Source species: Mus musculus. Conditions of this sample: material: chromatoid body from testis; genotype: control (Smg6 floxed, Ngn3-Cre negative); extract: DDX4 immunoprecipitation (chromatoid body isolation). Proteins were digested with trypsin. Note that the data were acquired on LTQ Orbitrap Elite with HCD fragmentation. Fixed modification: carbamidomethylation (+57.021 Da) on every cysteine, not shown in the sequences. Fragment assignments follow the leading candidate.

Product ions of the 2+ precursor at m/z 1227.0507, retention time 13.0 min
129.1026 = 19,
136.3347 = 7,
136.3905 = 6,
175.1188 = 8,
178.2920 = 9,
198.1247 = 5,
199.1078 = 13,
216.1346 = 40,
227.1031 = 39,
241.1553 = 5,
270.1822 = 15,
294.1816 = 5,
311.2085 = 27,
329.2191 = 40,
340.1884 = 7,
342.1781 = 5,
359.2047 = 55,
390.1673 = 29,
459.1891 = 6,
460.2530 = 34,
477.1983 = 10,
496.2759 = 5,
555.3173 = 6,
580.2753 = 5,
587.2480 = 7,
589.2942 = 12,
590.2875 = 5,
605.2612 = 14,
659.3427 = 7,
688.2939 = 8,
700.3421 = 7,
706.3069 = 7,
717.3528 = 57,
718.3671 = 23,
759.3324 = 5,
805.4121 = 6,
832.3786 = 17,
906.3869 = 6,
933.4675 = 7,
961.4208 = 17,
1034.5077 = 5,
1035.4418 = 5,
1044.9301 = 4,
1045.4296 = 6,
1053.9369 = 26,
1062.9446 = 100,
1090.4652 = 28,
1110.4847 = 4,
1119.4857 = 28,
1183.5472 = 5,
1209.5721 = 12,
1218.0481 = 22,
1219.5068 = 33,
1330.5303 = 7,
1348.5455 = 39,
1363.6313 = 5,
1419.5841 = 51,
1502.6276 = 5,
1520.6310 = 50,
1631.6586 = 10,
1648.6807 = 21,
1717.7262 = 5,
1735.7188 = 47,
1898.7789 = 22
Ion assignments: y1 (175.12); y3 (359.20); y4 (460.25); y5 (589.29); y6 (717.35); y7 (832.38); y8 (961.42); y9 (1090.47); y10 (1219.51); y11 (1348.55); y12 (1419.58); y13 (1520.63); y14 (1648.68); y15 (1735.72); y16 (1898.78); y18 2+ (1062.94); y19 2+ (1119.49); y20 2+ (1183.55); b2 (216.13); b3 (329.22); b5 (555.32); b6 (718.37); b7 (805.41); b8 (933.47); b9 (1034.51); b12 (1363.63); y3-NH3 (342.18); y11-H2O (1330.53); y13-H2O (1502.63); y14-NH3 (1631.66); y15-H2O (1717.73); y18-H2O 2+ (1053.94); y19-H2O 2+ (1110.48); b2-H2O (198.12); b2-NH3 (199.11); b3-H2O (311.21); precursor-H2O 2+ (1218.05); internal PE (227.10); internal LPE (340.19); internal PEY (390.17); internal PEYS (477.20); internal PEYSQT (706.31)
Rank 1: SKLPEYSQTAEEEEDQETPSR
ID confidence: near certain, 99%
Alternative assignments: none
Modified residues: none
Chemical formula: C101H157N27O44
Theoretical neutral mass: 2452.0878 Da
Precursor error: -0.4 ppm
Matched intensity: 85%
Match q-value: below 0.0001
From protein: Apoptotic chromatin condensation inducer in the nucleus (Acin1, Q9JIX8)
Protein positions: 236-256